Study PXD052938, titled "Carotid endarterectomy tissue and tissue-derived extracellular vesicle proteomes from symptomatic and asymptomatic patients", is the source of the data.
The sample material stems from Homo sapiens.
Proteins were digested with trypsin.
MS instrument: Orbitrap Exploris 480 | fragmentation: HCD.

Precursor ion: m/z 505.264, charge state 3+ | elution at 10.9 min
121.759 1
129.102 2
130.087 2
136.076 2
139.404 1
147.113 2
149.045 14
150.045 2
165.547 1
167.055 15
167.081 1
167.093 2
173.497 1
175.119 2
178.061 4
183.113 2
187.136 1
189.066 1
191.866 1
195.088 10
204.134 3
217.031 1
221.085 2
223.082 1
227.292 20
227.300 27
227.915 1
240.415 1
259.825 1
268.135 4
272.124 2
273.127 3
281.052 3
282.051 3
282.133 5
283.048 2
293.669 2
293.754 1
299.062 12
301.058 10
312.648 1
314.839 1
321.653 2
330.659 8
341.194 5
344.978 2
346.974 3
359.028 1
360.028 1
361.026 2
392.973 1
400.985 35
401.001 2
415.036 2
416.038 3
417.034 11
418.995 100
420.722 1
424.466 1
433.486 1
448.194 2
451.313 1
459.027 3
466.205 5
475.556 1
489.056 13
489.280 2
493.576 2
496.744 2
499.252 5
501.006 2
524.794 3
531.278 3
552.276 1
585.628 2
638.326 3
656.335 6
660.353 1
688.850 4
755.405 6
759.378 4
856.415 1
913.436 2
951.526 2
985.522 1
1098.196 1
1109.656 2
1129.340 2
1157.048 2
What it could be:
1) GHPSSPPVVDTVHGK (secure)
Explained intensity: 18%
Bond coverage: 9 of 14
Source protein: Liver carboxylesterase 1 (CES1, P23141)
Species: Homo sapiens
Residues whose order the peaks leave open: G1-H2, P3-S5, D10-V12
Matched peaks: 129.102 -> y1-18, 130.087 -> y1-17, 147.113 -> y1, 167.093 -> a2, 195.088 -> b2, 204.134 -> y2, 273.127 -> b6-18(2+), 282.133 -> b6(2+), 321.653 -> b7-18(2+), 330.659 -> b7(2+), 341.194 -> y3, 420.722 -> b9-18(2+), 448.194 -> b5-18, 466.205 -> b5, 524.794 -> y10(2+), 638.326 -> y6-18, 656.335 -> y6, 660.353 -> y13(2+), 755.405 -> y7, 759.378 -> b8, 951.526 -> y9